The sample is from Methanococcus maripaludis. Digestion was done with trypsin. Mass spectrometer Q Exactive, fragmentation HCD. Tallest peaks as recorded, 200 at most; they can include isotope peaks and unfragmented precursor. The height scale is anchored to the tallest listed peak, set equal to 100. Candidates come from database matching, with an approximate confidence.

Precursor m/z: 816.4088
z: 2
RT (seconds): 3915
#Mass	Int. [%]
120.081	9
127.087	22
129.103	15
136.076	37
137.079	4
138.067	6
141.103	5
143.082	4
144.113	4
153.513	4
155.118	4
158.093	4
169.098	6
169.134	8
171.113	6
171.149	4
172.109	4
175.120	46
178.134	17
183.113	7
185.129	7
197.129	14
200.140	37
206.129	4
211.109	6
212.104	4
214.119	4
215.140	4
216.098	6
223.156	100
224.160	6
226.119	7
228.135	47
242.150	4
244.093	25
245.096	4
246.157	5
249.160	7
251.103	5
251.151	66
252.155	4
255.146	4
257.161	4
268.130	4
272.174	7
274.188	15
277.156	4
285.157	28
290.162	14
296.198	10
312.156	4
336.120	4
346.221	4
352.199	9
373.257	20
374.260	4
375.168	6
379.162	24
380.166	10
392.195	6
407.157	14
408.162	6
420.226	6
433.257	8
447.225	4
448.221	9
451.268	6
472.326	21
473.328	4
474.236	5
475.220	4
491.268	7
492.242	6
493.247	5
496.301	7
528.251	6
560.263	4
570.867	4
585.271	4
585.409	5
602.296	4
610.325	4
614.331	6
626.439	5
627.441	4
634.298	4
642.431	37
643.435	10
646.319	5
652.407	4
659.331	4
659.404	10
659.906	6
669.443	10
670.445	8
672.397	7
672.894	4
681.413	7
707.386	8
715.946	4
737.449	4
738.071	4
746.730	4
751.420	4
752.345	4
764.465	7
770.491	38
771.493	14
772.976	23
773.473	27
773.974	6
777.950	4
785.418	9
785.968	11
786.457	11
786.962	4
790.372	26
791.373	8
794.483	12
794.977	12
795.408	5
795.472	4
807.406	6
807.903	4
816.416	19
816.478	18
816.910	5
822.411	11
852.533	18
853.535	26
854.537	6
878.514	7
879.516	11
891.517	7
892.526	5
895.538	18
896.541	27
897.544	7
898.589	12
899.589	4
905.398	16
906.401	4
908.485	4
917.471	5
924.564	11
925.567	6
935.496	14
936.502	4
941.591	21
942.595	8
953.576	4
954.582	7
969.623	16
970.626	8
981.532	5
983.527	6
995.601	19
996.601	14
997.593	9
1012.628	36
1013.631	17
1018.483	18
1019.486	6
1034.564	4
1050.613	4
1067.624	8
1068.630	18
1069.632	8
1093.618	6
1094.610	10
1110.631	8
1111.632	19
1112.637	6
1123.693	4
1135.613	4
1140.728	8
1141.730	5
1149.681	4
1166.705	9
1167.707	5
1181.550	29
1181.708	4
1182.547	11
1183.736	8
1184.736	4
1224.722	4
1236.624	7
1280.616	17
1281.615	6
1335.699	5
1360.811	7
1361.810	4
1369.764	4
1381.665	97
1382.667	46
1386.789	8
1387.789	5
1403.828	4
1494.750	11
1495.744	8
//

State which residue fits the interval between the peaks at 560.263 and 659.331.
The step is 99.068; valine (V) has residue mass 99.068 and matches it.

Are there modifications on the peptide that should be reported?
Yes - carbamidomethylation on C11.

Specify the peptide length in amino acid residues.
Number of residues: 13.

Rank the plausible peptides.
* HITVYLDMVQC[Carbamidomethyl]PR (confident)

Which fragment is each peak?
175.120 y1, 272.174 y2, 560.263 y4, 659.331 y5, 790.372 y6, 905.398 y7, 1018.483 y8, 1181.550 y9, 1280.616 y10, 1381.665 y11, 1494.750 y12, 251.151 b2, 352.199 b3, 451.268 b4, 614.331 b5, 158.093 y1-NH3, 255.146 y2-NH3, 433.257 b4-H2O, 223.156 a2, 807.406 p-H2O++, 136.076 imm Y, 137.079 imm Y 13C, 224.160 a2 13C, 252.155 b2 13C, 791.373 y6 13C, 807.903 p-H2O++ 13C, 906.401 y7 13C, 1019.486 y8 13C, 1182.547 y9 13C, 1281.615 y10 13C, 1382.667 y11 13C, 1495.744 y12 13C